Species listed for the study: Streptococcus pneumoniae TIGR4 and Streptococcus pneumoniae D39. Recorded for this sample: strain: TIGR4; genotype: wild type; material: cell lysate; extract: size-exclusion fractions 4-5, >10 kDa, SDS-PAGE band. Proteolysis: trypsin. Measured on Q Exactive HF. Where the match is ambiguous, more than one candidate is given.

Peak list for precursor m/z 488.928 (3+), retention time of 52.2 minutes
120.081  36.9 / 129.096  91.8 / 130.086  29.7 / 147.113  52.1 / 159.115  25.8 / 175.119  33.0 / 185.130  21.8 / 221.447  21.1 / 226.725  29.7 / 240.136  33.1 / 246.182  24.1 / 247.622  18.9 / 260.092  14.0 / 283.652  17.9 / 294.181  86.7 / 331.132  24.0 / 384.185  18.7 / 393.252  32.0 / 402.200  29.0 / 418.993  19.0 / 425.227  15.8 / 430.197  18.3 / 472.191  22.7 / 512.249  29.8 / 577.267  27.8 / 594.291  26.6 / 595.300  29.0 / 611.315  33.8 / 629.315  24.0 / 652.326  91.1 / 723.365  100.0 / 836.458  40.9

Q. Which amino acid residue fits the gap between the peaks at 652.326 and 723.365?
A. The two peaks differ by 71.039; this matches alanine (A), residue mass 71.037.

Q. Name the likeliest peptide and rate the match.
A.
- EKGQSVIAGSDVFK - 99%

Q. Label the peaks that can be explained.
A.
120.081 → immonium F
130.086 → y1-NH3
147.113 → y1
185.130 → int(IA)
240.136 → b2-H2O
294.181 → y2
393.252 → y3
512.249 → b5-H2O
595.300 → y5
611.315 → b6-H2O
629.315 → b6
652.326 → y6
723.365 → y7
836.458 → y8